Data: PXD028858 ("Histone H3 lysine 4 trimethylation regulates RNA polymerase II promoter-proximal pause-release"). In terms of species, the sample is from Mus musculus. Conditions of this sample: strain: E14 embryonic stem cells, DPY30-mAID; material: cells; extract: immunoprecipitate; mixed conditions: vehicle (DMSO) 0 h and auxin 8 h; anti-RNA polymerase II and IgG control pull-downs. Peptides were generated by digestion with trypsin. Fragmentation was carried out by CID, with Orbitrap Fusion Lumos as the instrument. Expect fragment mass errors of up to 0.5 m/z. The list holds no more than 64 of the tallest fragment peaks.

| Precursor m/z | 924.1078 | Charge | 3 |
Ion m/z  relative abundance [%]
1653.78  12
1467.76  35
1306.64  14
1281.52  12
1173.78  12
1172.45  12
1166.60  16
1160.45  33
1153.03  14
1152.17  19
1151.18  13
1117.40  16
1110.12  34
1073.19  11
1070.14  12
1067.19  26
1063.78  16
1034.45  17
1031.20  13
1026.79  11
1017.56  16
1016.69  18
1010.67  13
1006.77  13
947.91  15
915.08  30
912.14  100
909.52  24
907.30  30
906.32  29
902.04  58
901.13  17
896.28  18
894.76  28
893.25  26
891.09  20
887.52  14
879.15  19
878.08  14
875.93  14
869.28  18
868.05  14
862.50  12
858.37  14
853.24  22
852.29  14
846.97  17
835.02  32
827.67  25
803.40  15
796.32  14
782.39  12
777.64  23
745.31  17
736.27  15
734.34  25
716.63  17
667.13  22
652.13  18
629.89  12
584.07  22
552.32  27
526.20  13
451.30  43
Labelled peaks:
451.30 y1
1467.76 b11
1110.12 b17^2
1160.45 b18^2
552.32 y2
734.34 b11^2
827.67 b12^2
853.24 y5
667.13 b3
1016.69 b15^2 or y6
896.28 b5
745.31 y10^2
716.63 y9^2
1166.60 b8
1117.40 y7
852.29 y12^2
878.08 b13^2
1653.78 b12
1281.52 b9
Candidate: (tmtpro)-QYANDNGVDGEWTYDDATK(tmtpro) (prob. 0.99)
Calculated mass: 2769.3015 Da
Precursor mass error: +0.0 ppm
Matched intensity: 32%
Backbone bonds with an ion: 12 of 18
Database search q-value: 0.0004
Protein: Immunoglobulin G-binding protein G (spg, P06654)
Location: 258-276
Measured neutral mass: 2769.302 Da
Order not shown by the fragments: Q1-A3, N4-D5, N6-G7, D15-A17